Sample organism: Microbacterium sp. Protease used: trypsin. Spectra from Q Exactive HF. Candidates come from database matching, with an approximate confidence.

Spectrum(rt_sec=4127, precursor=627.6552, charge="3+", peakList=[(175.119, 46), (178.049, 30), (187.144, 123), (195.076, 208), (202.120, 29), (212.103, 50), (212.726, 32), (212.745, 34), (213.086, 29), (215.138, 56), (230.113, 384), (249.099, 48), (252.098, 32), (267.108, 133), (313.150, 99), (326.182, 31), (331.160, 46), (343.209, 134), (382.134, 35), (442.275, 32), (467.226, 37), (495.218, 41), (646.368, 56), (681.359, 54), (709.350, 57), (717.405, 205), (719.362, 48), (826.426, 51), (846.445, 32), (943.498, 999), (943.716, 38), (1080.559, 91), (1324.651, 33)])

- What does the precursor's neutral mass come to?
  In daltons, 1879.944, from (m/z − 1.00728) × 3.

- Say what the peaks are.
  175.119 → y1 +R
343.209 → y3 +PA
442.275 → y4 +V
646.368 → y6 +GF
717.405 → y7 +A
846.445 → y8 +E
943.498 → y9 +P
1080.559 → y10 +H
719.362 → y13 2+ +LDE
826.426 → y15 2+ +TL
230.113 → b2 +TQ
331.160 → b3 +T
326.182 → y3-NH3
212.103 → b2-H2O
213.086 → b2-NH3
313.150 → b3-H2O
202.120 → a2
187.144 → internal-TL-CO
215.138 → internal-TL
249.099 → internal-EH-H2O
267.108 → internal-EH
382.134 → internal-DEH
495.218 → internal-LDEH

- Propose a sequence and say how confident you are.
  TQTLLDEHPEAGFVPAR, probability 99%

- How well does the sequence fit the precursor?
  Calculated m/z: 627.6549; error: +0.5 ppm.

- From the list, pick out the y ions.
  y1, y3, y4, y6, y7, y8, y9, y10, y13 and y15.

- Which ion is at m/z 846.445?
  That's y8 at m/z 846.445, in other words the last 8 residues (EAGFVPAR), charge 1+.